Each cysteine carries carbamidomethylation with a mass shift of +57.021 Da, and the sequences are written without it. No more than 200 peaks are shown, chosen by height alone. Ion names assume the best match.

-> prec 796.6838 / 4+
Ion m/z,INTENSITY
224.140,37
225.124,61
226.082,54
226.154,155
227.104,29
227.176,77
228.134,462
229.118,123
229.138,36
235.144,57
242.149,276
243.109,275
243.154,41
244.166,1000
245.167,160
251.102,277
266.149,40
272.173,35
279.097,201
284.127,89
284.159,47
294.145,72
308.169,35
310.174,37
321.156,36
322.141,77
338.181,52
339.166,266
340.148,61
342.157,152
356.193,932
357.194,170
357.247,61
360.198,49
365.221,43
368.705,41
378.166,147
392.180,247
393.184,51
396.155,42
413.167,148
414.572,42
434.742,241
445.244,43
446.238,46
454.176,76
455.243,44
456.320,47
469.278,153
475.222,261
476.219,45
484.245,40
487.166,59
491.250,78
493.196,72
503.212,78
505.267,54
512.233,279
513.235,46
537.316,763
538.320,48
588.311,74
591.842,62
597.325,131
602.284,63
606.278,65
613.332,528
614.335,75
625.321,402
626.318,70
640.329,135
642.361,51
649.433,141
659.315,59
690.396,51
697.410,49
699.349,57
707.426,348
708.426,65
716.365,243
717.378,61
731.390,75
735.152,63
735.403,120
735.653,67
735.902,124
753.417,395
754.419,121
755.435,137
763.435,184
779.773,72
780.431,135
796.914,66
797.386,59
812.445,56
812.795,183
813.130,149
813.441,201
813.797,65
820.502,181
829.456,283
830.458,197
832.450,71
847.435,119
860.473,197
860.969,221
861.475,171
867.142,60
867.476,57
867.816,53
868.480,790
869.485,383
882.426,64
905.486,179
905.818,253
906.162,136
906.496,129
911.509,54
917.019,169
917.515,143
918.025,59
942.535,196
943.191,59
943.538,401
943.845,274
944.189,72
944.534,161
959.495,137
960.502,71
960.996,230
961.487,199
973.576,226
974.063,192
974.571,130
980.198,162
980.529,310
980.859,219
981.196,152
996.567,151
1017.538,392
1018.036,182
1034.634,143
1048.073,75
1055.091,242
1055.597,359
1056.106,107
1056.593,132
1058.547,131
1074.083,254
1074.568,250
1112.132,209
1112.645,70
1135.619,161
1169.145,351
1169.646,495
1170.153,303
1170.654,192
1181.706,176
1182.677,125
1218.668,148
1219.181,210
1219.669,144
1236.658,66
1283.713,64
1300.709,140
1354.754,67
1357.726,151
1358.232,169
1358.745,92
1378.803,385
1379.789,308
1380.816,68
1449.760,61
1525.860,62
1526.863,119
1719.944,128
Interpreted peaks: none made
Candidate peptides: not identified

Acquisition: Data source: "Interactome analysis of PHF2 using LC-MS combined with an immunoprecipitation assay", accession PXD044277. The sample comes from Homo sapiens. Conditions of this sample: strain: HepG2; material: cells; genotype: overexpression of Flag/SBP-tagged PHF2; extract: anti-Flag affinity pull-down; treatment: bait: Flag/SBP-PHF2. For digestion, trypsin was used. Tandem mass spectra were obtained on Q Exactive by means of HCD fragmentation.